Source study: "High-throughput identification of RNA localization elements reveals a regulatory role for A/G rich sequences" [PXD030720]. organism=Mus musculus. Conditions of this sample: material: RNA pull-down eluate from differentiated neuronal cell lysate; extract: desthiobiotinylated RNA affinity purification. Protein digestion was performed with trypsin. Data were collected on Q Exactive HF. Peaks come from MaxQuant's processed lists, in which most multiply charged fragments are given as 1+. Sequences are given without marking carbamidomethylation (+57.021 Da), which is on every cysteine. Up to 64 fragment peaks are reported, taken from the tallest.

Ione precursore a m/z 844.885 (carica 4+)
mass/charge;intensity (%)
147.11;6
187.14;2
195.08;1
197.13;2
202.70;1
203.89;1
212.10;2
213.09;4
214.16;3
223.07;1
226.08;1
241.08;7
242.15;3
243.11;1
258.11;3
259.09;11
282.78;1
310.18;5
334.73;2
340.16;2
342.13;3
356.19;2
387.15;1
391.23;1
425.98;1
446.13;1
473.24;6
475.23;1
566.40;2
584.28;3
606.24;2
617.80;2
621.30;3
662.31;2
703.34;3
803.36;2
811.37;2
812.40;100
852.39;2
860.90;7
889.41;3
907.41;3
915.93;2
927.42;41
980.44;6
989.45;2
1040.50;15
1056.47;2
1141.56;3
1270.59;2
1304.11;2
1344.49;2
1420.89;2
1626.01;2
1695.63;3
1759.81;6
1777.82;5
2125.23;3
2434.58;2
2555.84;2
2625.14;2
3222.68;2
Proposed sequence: QLNQTASAPNHTADN[Deamidated]GVGAEEETLDPNQYYK
Posterior probability: 65%
Other candidates: QLNQTASAPN[Deamidated]HTADNGVGAEEETLDPNQYYK - 15%; QLNQ[Deamidated]TASAPNHTADNGVGAEEETLDPNQYYK - 10%
These differ only in where the modification sits.
Peak identities for the leading candidate:
y1	147.11
y2	310.18
y3	473.24
y6	812.40
y7	927.42
y8	1040.50
y9	1141.56
y10	1270.59
b2	242.15
b3	356.19
b16^2	811.37
b17^2	860.90
b18	1777.82
b18^2	889.41
b20^2	989.45
y4-NH3	584.28
b17-NH3^2	852.39
b18-H2O	1759.81
b19-H2O^2	915.93
b20-H2O^2	980.44
a2	214.16
PN internal	212.10
DP internal	213.09
EE-H2O internal	241.08
NQ internal	243.11
GAE internal	258.11
EE internal	259.09
PNQ internal	340.16
DN[Deamidated]GV internal	387.15